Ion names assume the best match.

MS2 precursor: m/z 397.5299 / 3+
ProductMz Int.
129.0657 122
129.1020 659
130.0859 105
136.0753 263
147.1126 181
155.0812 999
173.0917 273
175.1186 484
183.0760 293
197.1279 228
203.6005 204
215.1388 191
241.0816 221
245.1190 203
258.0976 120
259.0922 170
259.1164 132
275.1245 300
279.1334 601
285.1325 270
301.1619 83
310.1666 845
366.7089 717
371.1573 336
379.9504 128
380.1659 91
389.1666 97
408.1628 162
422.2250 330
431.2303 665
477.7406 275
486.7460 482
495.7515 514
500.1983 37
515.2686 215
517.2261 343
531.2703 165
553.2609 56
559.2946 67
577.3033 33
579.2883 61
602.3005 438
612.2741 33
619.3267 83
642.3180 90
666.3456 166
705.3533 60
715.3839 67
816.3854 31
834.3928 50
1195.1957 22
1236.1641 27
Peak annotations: 175.1186 y1, 619.3267 y5, 310.1666 y5++, 366.7089 y6++, 431.2303 y7++, 495.7515 y8++, 531.2703 y9++, 515.2686 y4-NH3, 602.3005 y5-NH3, 301.1619 y5-H2O++, 715.3839 y6-NH3, 422.2250 y7-H2O++, 486.7460 y8-H2O++, 183.0760 b2-H2O, 173.0917 a2, 241.0816 internal EE-H2O, 259.0922 internal EE
Ranked matches:
1. EAEEISSNRR	very strong
Mods: none; Mass error: -0.7 ppm; Matched intensity: 47%; Bonds covered: 6 of 9; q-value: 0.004; Protein's organism: Homo sapiens; Neutral mass: 1189.568 Da

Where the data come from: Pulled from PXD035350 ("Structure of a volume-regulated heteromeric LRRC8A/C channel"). Organisms in this study: Homo sapiens and Mus musculus. Proteolytic enzyme: trypsin. Mass spectrometer: Orbitrap Exploris 480.